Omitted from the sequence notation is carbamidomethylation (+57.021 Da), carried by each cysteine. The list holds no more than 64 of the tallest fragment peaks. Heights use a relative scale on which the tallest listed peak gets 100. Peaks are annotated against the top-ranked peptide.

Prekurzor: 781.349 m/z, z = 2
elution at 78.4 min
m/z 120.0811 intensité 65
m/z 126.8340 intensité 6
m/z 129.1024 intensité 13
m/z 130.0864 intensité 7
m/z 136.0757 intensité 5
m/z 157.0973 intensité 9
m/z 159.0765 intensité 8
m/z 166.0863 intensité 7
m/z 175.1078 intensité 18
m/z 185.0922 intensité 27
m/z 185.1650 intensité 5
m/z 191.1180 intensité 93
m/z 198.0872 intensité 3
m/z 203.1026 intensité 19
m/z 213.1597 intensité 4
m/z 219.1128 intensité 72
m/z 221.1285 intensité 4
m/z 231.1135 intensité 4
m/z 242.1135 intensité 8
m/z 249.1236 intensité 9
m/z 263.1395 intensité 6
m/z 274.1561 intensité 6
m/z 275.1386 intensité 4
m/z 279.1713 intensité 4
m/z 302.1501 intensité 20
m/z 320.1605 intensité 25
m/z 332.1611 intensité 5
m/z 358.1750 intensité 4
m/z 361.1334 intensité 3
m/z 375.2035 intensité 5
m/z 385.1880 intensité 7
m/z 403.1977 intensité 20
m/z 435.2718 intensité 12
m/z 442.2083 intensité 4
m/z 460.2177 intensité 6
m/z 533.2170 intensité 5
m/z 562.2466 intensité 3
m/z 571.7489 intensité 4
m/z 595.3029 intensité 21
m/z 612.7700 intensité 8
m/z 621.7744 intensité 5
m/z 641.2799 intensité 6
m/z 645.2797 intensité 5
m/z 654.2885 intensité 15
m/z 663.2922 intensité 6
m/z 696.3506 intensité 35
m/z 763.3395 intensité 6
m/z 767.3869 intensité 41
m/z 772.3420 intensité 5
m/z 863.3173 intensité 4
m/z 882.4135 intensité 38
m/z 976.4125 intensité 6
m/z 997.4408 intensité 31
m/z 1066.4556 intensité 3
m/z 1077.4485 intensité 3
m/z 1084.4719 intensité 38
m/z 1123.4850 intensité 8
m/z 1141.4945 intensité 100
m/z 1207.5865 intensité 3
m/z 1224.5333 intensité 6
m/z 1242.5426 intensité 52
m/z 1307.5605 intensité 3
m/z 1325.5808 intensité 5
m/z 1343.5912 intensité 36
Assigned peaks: 166.0863 = y1 | 279.1713 = y2 | 435.2718 = y3 | 595.3029 = y4 | 696.3506 = y5 | 767.3869 = y6 | 882.4135 = y7 | 997.4408 = y8 | 1084.4719 = y9 | 1141.4945 = y10 | 1242.5426 = y11 | 621.7744 = y11²⁺ | 1343.5912 = y12 | 219.1128 = b2 | 320.1605 = b3 | 1066.4556 = y9-H2O | 1123.4850 = y10-H2O | 562.2466 = y10-H2O²⁺ | 1224.5333 = y11-H2O | 612.7700 = y11-H2O²⁺ | 1325.5808 = y12-H2O | 663.2922 = y12-H2O²⁺ | 302.1501 = b3-H2O | 403.1977 = b4-H2O | 460.2177 = b5-H2O | 191.1180 = a2 | 772.3420 = precursor-H2O²⁺ | 159.0765 = int(TG) | 175.1078 = int(TT-CO) | 185.0922 = int(TT-H2O) | 203.1026 = int(TT) | 221.1285 = int(FT-CO) | 231.1135 = int(FT-H2O) | 249.1236 = int(FT) | 361.1334 = int(TGSD) | 120.0811 = immonium F
Call: AFTTGSDDATCRLF
Chance of being right: 0.99
Modifications: only the fixed ones
Elemental formula: C66H100N18O24S
Matched intensity: 84%
Cleavages seen: 12 of 13
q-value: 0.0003
Protein's organism: Homo sapiens
Measured neutral mass: 1560.683 Da
Order not fixed by the main ion series: A1-F2

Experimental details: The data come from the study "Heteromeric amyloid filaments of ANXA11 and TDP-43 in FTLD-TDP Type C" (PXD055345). The sample was sourced from Homo sapiens. Sample details: material: prefrontal cortex, sarkosyl-insoluble filament extract; clinical group: FTLD-TDP type C; extract: sarkosyl-insoluble, chymotrypsin digest; fraction: 3. Digest: chymotrypsin. Recorded with HCD fragmentation (instrument: Q Exactive Plus).